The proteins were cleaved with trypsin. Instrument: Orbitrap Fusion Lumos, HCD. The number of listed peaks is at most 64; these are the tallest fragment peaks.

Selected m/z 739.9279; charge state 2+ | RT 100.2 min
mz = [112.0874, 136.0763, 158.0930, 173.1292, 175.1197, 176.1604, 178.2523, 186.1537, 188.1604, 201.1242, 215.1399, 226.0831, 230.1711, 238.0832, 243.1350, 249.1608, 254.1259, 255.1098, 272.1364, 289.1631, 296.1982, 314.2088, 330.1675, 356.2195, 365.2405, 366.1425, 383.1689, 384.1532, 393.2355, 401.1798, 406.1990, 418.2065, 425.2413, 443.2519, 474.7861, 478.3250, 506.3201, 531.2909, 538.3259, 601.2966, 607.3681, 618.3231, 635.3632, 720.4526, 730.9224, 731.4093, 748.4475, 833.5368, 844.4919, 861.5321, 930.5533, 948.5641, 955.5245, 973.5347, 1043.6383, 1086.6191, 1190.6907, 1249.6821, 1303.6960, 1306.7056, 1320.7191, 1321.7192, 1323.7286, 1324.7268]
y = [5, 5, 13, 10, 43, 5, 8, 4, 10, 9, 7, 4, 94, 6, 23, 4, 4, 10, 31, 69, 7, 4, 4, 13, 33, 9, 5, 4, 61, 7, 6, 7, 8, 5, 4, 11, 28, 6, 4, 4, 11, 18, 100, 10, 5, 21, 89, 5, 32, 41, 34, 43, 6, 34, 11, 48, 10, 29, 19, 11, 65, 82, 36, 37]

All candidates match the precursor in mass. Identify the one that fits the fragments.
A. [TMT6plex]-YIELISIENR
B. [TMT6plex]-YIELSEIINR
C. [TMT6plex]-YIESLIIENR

A

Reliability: firm
Annotated peaks: y1+ 175.12, y2+ 289.16, y3+ 418.21, y4+ 531.29, y5+ 618.32, y6+ 731.41, y7+ 844.49, y8+ 973.53, y9+ 1086.62, b1+ 393.24, b2+ 506.32, b3+ 635.36, b4+ 748.45, b5+ 861.53, b6+ 948.56, b8+ 1190.69, y1-NH3+ 158.09, y2-NH3+ 272.14, y3-NH3+ 401.18, y5-NH3+ 601.30, y8-H2O+ 955.52, b6-H2O+ 930.55, b7-H2O+ 1043.64, a1+ 365.24, a2+ 478.33, a3+ 607.37, a4+ 720.45, a5+ 833.54, prec-H2O++ 730.92, internal-IS-CO 173.13, internal-IS 201.12, internal-IE-CO 215.14, internal-IE 243.14, internal-LIS-H2O 296.20, internal-LIS 314.21, internal-SIE 330.17, internal-IEL 356.22, internal-ELIS 443.25, immonium R-NH3 112.09, immonium Y 136.08, tag ion 230.17